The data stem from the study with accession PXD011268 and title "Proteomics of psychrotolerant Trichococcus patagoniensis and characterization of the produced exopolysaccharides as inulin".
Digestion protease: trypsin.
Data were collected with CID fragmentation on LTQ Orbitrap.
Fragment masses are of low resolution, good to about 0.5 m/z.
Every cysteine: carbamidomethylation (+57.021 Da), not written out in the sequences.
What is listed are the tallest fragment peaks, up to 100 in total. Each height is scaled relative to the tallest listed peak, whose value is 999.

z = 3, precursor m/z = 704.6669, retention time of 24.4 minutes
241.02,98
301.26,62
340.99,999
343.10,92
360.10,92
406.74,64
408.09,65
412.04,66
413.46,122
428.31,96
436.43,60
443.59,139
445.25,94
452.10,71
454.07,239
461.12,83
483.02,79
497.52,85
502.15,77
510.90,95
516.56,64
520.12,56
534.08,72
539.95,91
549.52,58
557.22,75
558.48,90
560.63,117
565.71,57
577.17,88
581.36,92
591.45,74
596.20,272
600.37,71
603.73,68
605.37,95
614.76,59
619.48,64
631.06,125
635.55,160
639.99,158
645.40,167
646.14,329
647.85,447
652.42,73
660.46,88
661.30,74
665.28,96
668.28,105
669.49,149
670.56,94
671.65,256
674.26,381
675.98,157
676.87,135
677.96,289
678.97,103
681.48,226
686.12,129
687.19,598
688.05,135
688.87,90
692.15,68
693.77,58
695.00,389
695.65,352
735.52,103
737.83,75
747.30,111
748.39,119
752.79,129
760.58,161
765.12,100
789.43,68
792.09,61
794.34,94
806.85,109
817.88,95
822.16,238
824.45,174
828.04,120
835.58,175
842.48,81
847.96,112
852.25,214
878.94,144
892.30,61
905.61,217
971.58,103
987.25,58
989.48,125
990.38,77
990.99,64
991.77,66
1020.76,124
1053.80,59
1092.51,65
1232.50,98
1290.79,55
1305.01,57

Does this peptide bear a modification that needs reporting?
Negative.

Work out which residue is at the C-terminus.
Arginine, R.

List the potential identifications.
VAMYGDRPVAMVGCSTNQR 0.99

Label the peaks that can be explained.
596.20 [b11^2]; 605.37 [y5]; 646.14 [b12^2]; 660.46 [y12^2]; 674.26 [b13^2]; 747.30 [y6-H2O]; 748.39 [y6-NH3]; 822.16 [y7]; 824.45 [y15^2]; 905.61 [b17^2]; 971.58 [y17^2]; 989.48 [b9]; 990.38 [b9 M+1]; 1290.79 [b12]

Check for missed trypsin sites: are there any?
Zero.

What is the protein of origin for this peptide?
Acetyltransferase (GNAT) family protein (C8U37_10623, A0A2T5IM43), residues 57 to 75.